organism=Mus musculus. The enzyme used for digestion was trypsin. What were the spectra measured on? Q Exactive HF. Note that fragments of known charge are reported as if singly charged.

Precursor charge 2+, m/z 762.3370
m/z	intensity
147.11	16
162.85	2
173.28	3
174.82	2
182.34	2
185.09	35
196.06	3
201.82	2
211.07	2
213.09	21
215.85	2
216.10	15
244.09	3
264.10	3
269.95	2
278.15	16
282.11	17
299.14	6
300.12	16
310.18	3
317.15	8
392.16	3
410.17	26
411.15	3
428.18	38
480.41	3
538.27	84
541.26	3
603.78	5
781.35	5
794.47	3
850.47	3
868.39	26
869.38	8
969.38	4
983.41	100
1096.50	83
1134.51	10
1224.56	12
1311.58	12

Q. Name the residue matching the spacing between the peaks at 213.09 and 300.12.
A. Observed difference: 87.03. Matching residue: serine (S). Residue mass: 87.03.

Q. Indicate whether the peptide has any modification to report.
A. None.

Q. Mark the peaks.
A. [(147.11, "y_1"), (278.15, "y_2"), (538.27, "y_4"), (781.35, "y_6"), (868.39, "y_7"), (983.41, "y_8"), (1096.50, "y_9"), (1224.56, "y_10"), (1311.58, "y_11"), (213.09, "b_2"), (300.12, "b_3"), (428.18, "b_4"), (541.26, "b_5"), (603.78, "y_10-H2O 2+"), (282.11, "b_3-H2O"), (410.17, "b_4-H2O"), (411.15, "b_4-NH3"), (969.38, "b_9-NH3"), (185.09, "a_2"), (216.10, "internal SQ"), (244.09, "internal NE"), (392.16, "internal PYM")]

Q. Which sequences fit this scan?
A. DPSQIDSNEPYMK
Certainty: 99%
Other contenders: nothing close

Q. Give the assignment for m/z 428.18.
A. m/z 428.18 corresponds to b_4, i.e. the first 4 residues (DPSQ), charge 1+.

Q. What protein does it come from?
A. Eukaryotic translation initiation factor 3 subunit I (Eif3i, Q9QZD9), residues 129 to 141.

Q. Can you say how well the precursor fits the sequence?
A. Against the calculated m/z of 762.3378, the error is -1.0 ppm.

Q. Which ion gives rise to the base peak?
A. The ion y_8 gives the peak at m/z 983.41; it corresponds to the last 8 residues (DSNEPYMK), charge 1+.